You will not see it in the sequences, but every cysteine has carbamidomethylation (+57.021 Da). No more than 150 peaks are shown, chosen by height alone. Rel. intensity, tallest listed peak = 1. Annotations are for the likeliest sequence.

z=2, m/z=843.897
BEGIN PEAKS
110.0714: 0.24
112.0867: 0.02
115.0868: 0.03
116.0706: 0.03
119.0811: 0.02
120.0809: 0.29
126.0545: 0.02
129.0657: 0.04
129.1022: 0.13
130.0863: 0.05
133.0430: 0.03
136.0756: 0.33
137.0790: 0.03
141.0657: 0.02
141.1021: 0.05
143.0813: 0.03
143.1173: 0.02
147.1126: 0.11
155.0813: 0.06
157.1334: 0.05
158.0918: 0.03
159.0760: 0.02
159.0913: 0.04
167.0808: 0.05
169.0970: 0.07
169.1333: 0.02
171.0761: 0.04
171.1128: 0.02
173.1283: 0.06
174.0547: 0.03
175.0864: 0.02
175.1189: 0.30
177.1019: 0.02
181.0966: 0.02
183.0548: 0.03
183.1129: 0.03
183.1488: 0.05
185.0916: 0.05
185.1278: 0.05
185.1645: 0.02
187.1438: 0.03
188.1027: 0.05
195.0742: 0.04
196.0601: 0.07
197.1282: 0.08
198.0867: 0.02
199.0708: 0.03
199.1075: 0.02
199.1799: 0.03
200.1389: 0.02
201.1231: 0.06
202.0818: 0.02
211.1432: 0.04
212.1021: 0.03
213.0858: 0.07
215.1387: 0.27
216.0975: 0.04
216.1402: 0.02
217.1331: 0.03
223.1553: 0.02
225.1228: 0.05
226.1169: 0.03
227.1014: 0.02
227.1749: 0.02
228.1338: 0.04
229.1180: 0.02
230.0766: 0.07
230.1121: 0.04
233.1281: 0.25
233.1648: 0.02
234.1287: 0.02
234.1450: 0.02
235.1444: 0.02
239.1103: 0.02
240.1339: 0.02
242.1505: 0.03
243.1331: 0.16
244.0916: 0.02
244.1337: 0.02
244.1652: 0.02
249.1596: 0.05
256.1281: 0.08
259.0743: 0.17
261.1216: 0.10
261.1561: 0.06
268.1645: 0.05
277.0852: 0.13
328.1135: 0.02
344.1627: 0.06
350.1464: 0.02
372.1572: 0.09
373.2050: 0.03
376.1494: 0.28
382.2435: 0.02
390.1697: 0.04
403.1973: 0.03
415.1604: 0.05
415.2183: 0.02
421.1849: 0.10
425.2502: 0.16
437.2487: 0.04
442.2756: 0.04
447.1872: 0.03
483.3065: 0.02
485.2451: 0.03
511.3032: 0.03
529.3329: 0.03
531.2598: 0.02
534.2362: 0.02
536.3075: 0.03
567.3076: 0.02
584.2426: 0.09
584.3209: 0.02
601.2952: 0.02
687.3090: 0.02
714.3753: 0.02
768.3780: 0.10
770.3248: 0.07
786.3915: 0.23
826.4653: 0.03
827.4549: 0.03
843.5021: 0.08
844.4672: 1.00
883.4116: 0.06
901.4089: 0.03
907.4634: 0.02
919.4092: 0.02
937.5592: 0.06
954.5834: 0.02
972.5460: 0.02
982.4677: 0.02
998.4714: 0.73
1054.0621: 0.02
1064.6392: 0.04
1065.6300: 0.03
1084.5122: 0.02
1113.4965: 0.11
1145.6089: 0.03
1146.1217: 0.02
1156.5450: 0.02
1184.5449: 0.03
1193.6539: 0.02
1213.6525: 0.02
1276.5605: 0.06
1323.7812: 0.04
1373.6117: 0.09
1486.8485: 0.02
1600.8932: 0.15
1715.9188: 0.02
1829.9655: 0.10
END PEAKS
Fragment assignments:
ion	m/z
y1 +K	147.1126
y2 +N	261.1561
y3 +C	421.1849
y4 +Y	584.2426
y5 +W	770.3248
y6 +L	883.4116
y7 +V	982.4677
y9 +SD	1184.5449
b2 +EM(+15.99)	277.0852
b3 +I	390.1697
y1-H2O	129.1022
y1-NH3	130.0863
b2-CH4SO	213.0858
b2-H2O	259.0743
b3-H2O	372.1572
b4-H2O	485.2451
b6-H2O	687.3090
Imm-C(cam)	133.0430
Imm-Y	136.0756
Imm-W	159.0913
Imm-Y 13C	137.0790
Shortlist:
#1 EM(+15.99)ILSDVLWYCNK (confident, 99%)
PTMs: oxidation on M2
Calculated mass: 1685.7793 Da
Share of listed intensity explained: 17%
Backbone bonds with an ion: 10 of 12
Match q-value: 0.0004
Measured neutral mass: 1685.779 Da
Order taken from the database: E1-M2, S5-D6

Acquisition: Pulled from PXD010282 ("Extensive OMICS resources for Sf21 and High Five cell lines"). Organisms in this study: Spodoptera frugiperda and Trichoplusia ni. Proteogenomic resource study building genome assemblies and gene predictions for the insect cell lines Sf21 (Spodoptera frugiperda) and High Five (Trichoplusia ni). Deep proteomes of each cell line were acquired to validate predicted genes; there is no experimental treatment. Conditions of this sample: strain: Sf21; material: cells; extract: tryptic peptides, high pH reversed-phase prefractionated; method: MaxQuant Andromeda peak list, HCD FTMS. Protein digestion was performed with trypsin. Processing: isotope clusters collapsed and converted to charge 1; other peaks left as measured.